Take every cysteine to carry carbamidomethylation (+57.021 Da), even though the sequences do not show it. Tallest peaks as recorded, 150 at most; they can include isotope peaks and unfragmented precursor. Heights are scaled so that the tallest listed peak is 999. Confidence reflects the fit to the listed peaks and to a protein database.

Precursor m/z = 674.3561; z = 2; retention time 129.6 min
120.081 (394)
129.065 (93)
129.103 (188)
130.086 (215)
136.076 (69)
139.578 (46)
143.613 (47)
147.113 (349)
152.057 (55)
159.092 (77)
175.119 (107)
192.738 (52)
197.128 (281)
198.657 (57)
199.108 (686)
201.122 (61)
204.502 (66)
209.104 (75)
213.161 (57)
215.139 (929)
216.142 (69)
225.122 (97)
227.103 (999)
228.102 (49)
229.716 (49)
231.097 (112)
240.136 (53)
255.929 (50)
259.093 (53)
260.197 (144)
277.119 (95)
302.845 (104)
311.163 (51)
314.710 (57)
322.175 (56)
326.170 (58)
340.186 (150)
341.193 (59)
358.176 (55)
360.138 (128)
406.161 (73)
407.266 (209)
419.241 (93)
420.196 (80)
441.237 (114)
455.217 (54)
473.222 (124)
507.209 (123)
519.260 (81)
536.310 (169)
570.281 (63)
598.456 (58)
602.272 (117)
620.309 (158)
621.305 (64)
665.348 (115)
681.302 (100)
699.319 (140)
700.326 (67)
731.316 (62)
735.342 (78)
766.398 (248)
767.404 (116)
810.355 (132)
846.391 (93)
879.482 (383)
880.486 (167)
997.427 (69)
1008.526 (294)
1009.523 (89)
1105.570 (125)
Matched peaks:
147.11 → y1 +K
260.20 → y2 +I
407.27 → y3 +F
536.31 → y4 +E
665.35 → y5 +E
766.40 → y6 +T
879.48 → y7 +L
1008.53 → y8 +E
1105.57 → y9 +P
340.19 → b3 +ELP
129.10 → y1-H2O
130.09 → y1-NH3
225.12 → b2-H2O
322.18 → b3-H2O
215.14 → a2
199.11 → internal PE-CO
227.10 → internal PE
231.10 → internal TE
259.09 → internal EE
277.12 → internal EF
360.14 → internal TEE
406.16 → internal EEF
441.24 → internal PELT
473.22 → internal ELTE
507.21 → internal TEEF
570.28 → internal PELTE
699.32 → internal PELTEE
120.08 → immonium F
216.14 → a2 iso1
700.33 → internal PELTEE iso1
767.40 → y6 iso1
880.49 → y7 iso1
1009.52 → y8 iso1
Top hit: ELPELTEEFIK
How sure: almost certain, 99%
Monoisotopic mass: 1346.6969 Da | Precursor mass error: +0.5 ppm | Share of listed intensity explained: 71% | Bond coverage: 9 of 10 | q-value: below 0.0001 | Taxon: Proteus mirabilis | Neutral mass: 1346.698 Da | Order not shown by the fragments: E1-L2

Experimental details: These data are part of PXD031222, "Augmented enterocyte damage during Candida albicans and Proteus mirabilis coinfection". The study covers Candida albicans and Proteus mirabilis HI4320. Experimental condition: strain: HI4320; medium: KBM cell culture medium; treatment: none (unconditioned medium); time: 5 h. Digestion enzyme: trypsin. Mass spectrometer: Q Exactive HF.